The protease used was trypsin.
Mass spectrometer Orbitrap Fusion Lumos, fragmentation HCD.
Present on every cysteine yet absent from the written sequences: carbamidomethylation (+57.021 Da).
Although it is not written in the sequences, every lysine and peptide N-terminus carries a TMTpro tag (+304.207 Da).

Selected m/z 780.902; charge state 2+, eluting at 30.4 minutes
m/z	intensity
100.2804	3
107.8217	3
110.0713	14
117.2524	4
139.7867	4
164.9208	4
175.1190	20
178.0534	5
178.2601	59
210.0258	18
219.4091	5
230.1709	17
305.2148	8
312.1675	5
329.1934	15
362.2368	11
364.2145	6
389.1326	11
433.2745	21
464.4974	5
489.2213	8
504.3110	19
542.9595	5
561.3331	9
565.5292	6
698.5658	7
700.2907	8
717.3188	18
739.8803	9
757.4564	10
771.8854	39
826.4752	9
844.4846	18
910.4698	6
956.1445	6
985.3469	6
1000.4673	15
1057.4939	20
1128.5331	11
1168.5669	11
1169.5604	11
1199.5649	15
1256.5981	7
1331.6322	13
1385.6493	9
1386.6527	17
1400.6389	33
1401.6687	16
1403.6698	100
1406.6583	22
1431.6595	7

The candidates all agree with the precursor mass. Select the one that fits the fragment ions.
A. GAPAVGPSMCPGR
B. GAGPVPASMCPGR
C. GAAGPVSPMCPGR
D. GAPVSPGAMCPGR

C, sequence GAAGPVSPMCPGR. Matched b and y ions by option: 8 for A, 7 for B, 14 for C and 7 for D.

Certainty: 99%
Assignments: 175.1190 is y1; 305.2148 is whole tag; 312.1675 is y3-NH3; 329.1934 is y3; 362.2368 is b1; 389.1326 is internal PMC; 433.2745 is b2; 489.2213 is y4; 504.3110 is b3; 561.3331 is b4; 700.2907 is y6-NH3; 717.3188 is y6; 757.4564 is b6; 826.4752 is b7-H2O; 844.4846 is b7; 1000.4673 is y9; 1057.4939 is y10; 1128.5331 is y11; 1199.5649 is y12